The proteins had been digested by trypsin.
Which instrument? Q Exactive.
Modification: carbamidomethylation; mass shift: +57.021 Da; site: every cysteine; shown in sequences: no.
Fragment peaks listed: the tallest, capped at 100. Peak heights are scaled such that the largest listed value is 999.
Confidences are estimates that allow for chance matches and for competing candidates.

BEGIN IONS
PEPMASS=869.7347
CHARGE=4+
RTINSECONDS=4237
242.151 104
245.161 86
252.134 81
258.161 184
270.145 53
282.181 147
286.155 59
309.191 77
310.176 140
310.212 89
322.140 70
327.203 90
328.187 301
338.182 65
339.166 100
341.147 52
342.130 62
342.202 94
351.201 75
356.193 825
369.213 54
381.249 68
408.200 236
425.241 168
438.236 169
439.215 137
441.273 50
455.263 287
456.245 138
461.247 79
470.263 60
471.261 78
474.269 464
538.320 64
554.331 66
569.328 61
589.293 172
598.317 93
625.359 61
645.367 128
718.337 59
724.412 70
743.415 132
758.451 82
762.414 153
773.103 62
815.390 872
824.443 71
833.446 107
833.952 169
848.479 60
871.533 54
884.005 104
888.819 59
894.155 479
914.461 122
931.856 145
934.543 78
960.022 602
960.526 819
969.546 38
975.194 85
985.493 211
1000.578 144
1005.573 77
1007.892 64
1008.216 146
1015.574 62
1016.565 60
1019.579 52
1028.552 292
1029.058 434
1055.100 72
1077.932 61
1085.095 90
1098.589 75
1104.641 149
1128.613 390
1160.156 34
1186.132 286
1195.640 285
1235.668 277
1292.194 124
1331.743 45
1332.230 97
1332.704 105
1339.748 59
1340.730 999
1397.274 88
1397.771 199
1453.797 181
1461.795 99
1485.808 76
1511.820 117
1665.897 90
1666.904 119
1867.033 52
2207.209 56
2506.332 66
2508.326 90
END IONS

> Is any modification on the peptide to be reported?
None to report.

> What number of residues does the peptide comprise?
The peptide is 31 residues long.

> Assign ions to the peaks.
- y4, 474.269
- y5, 589.293
- y6, 718.337
- y7, 815.390
- y7++, 408.200
- y8, 914.461
- y9, 985.493
- y10, 1098.589
- y11, 1195.640
- y11++, 598.317
- y15, 1665.897
- y15++, 833.446
- y17++, 960.022
- y18++, 1028.552
- y19++, 1085.095
- y20++, 1128.613
- y21++, 1186.132
- y22++, 1235.668
- y23++, 1292.194
- y24++, 1340.730
- y24+++, 894.155
- y25++, 1397.274
- y25+++, 931.856
- y26++, 1461.795
- y27+++, 1007.892
- b3, 356.193
- b4, 455.263
- b5, 554.331
- y15-H2O++, 824.443
- y24-H2O++, 1331.743
- y24-NH3++, 1332.230
- b3-H2O, 338.182
- b3-NH3, 339.166
- b4-NH3, 438.236
- internal IQ, 242.151
- internal PLA, 282.181
- internal VVE-H2O, 310.176
- internal PIV, 310.212
- internal QVV, 327.203
- internal VVE, 328.187
- internal PED, 342.130
- internal VEL, 342.202
- internal PLAV, 381.249
- internal PIVD, 425.241
- internal VVEL, 441.273
- internal QVVE, 456.245
- internal PPYL, 471.261
- internal PIVDSL, 625.359
- internal PRPPYL, 724.412
- y15++ M+1, 833.952
- y17++ M+1, 960.526
- y18++ M+1, 1029.058
- y25++ M+1, 1397.771
- y15 M+1, 1666.904

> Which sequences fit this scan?
NIQVVELPIVDSLHPRPPYLPLAVPEDLADR (0.99)

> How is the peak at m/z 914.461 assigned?
m/z 914.461, ion y8, the last 8 residues (VPEDLADR), charge 1+.

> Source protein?
Alpha-(1,6)-fucosyltransferase (Fut8, Q9WTS2), residues 285 to 315.